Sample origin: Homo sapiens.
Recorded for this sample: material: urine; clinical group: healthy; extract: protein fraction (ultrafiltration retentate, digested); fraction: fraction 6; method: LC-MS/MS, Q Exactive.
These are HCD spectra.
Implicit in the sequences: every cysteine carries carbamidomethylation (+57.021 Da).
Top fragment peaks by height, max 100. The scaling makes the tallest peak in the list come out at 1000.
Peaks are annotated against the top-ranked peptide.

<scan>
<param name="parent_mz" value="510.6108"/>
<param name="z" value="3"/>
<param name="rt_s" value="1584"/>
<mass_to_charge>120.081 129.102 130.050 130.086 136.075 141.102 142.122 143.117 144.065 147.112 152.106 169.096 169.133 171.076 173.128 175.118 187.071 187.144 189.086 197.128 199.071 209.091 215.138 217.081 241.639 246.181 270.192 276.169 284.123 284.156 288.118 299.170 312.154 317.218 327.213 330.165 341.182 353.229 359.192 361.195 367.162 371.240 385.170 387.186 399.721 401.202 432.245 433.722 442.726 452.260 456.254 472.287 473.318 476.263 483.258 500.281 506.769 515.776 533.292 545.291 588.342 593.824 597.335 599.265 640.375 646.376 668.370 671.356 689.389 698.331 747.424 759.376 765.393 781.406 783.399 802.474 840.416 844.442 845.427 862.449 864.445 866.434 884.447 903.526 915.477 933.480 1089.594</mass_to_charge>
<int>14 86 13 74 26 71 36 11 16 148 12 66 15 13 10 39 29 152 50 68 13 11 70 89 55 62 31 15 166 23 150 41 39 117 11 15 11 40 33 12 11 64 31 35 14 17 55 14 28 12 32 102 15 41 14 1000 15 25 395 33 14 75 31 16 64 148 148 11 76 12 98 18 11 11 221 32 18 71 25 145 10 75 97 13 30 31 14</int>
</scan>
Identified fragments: y1 +K (147.112), y2 +V (246.181), y3 +A (317.218), y4 +D (432.245), y5 +T (533.292), y6 +I (646.376), y7 +T (747.424), y8 +D (862.449), y9 +A (933.480), y10 2+ +P (515.776), b2 +RL (270.192), b3 +T (371.240), b4 +E (500.281), b5 +P (597.335), b5 2+ (299.170), b6 +A (668.370), b7 +D (783.399), b8 +T (884.447), b8 2+ (442.726), y1-H2O (129.102), y1-NH3 (130.086), y8-H2O (844.442), y8-NH3 (845.427), y9-H2O (915.477), y10-H2O 2+ (506.769), b3-H2O (353.229), b4-NH3 (483.258), b4-H2O 2+ (241.639), b7-H2O (765.393), b8-H2O (866.434), b8-H2O 2+ (433.722), a4 (472.287), a6 (640.375), internal PA-CO (141.102), internal PA (169.096), internal AD (187.071), internal LT-CO (187.144), internal DT-CO (189.086), internal LT-H2O (197.128), internal DT-H2O (199.071), internal LT (215.138), internal DT (217.081), internal PAD (284.123), internal ADT (288.118), internal DTI-H2O (312.154), internal DTI (330.165), internal PADT (385.170), internal TDAV (387.186), internal ADTI (401.202)
First choice: RLTEPADTITDAVK, probability 99%
PTMs: none
Mass error: +0.6 ppm
Share of listed intensity explained: 85%
Backbone bonds with an ion: 12 of 13
Measured neutral mass: 1528.811 Da
Order not shown by the fragments: R1-L2